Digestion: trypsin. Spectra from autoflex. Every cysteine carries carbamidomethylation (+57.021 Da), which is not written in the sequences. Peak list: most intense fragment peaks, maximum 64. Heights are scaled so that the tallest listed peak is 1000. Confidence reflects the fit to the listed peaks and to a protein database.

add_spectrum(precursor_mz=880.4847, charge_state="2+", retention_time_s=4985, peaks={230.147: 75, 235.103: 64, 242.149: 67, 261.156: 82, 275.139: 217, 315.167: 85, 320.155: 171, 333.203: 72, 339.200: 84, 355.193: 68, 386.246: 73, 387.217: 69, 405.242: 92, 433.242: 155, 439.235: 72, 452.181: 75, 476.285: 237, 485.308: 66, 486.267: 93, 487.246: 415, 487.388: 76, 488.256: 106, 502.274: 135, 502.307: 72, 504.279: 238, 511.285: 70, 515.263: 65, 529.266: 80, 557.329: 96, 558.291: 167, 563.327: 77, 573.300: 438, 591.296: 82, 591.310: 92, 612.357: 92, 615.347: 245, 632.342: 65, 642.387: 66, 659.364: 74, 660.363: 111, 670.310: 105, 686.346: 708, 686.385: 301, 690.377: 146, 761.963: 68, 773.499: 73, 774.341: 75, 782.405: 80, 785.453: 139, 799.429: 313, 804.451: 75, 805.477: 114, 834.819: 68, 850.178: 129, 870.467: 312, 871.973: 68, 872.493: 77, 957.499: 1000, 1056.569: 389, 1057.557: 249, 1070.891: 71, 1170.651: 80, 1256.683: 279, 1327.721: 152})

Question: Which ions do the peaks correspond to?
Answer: y5 (487.246), y6 +A (558.291), y7 +Q (686.346), y8 +L (799.429), y9 +A (870.467), y10 +S (957.499), y11 +V (1056.569), y13 +SL (1256.683), y14 +A (1327.721), b3 +TAF (320.155), b4 +L (433.242), b5 +A (504.279), b6 +S (591.310), y8-NH3 (782.405), b5-H2O (486.267), b6-H2O (573.300), b7-H2O (686.385), b8-H2O (785.453), b9-H2O (872.493), a5 (476.285), p-NH3++ (871.973), LQ internal (242.149)

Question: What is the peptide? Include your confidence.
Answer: TAFLASLVSALQAPDGAK
Match confidence: confident
Lower-ranked matches: none

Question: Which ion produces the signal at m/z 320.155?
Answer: m/z 320.155 = b3; the first 3 residues (TAF), charge 1+.

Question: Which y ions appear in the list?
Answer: y5, y6, y7, y8, y9, y10, y11, y13 and y14.

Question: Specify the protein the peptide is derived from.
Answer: Telomerase protein component 1 (TEP1, Q99973), residues 1175 to 1192.